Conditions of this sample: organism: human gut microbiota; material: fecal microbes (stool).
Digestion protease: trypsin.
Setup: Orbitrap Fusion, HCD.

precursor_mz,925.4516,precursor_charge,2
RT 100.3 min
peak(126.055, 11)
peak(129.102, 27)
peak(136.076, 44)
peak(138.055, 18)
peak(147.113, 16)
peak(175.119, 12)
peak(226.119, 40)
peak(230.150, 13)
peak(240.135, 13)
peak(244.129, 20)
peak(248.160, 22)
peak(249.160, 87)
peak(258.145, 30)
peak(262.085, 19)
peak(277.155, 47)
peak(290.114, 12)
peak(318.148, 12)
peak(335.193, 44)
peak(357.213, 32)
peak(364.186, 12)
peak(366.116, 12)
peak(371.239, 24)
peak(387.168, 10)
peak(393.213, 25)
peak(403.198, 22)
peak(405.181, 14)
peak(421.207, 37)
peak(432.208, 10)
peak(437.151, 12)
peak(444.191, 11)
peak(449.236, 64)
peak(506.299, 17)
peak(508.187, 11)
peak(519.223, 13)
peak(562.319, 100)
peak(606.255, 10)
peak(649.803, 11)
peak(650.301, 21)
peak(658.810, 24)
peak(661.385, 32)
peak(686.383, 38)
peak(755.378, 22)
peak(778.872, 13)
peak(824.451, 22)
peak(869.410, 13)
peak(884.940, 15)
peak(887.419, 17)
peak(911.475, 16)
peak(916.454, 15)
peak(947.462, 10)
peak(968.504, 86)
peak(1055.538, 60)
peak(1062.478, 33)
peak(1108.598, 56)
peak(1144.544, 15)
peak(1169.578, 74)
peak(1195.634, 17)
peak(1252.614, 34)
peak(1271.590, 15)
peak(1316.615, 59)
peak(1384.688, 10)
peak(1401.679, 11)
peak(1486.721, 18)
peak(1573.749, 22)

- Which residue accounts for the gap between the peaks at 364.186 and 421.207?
  The match is glycine (G): gap 57.021, residue mass 57.021.

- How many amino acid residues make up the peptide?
  Length: 17 residues.

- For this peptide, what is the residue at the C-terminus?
  Residue: lysine (K).

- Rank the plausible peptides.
  IYSGVM[Oxidation]QSGSYVLNSTK (prob. 0.99)

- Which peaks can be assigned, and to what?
  129.102: y1-H2O; 136.076: immonium Y; 147.113: y1; 226.119: int SGV-H2O; 230.150: y2-H2O; 244.129: int SGV; 248.160: y2; 249.160: a2; 277.155: b2; 335.193: y3; 364.186: b3; 393.213: a4; 403.198: b4-H2O; 421.207: b4; 432.208: y4-NH3; 449.236: y4; 562.319: y5; 661.385: y6; 778.872: y15-NH3 2+; 824.451: y7; 911.475: y8; 916.454: prec-H2O 2+; 968.504: y9; 1055.538: y10; 1401.679: b13; 1486.721: y14; 1573.749: y15

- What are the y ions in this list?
  y1, y2, y3, y4, y5, y6, y7, y8, y9, y10, y14 and y15.

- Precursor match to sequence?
  Taking 925.4537 as the calculated m/z, the error equals -2.2 ppm.

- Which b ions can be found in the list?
  b2, b3, b4 and b13.